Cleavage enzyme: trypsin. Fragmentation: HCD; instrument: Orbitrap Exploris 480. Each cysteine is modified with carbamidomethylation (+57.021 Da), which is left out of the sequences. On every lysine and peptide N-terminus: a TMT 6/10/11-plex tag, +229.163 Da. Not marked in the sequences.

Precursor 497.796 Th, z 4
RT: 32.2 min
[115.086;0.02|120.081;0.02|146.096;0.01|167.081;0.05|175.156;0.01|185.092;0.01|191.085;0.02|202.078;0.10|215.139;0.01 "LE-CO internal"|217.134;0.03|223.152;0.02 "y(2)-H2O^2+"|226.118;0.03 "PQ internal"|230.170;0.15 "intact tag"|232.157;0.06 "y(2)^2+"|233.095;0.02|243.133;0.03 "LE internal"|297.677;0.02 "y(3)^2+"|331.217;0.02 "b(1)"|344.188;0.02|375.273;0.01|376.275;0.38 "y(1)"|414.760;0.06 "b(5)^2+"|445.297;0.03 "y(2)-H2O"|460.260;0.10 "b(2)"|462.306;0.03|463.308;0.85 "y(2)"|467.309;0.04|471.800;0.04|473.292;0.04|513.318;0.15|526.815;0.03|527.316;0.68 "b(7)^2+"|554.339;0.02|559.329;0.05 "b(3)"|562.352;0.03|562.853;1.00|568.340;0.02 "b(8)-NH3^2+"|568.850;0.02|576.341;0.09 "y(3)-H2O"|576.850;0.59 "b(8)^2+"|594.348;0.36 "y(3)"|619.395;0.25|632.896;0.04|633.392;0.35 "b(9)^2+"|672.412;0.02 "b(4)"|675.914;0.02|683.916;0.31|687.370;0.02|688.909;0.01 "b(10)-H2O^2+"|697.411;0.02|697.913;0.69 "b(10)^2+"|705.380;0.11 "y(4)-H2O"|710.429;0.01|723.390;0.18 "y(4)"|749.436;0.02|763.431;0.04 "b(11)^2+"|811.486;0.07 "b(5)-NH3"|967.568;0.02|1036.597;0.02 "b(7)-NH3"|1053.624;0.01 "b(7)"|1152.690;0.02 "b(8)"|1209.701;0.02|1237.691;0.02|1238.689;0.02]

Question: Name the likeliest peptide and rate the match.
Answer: TEVLRPQVLEMSK, 99%

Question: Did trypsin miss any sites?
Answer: Zero missed sites.

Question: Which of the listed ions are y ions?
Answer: y1, y2, y3 and y4.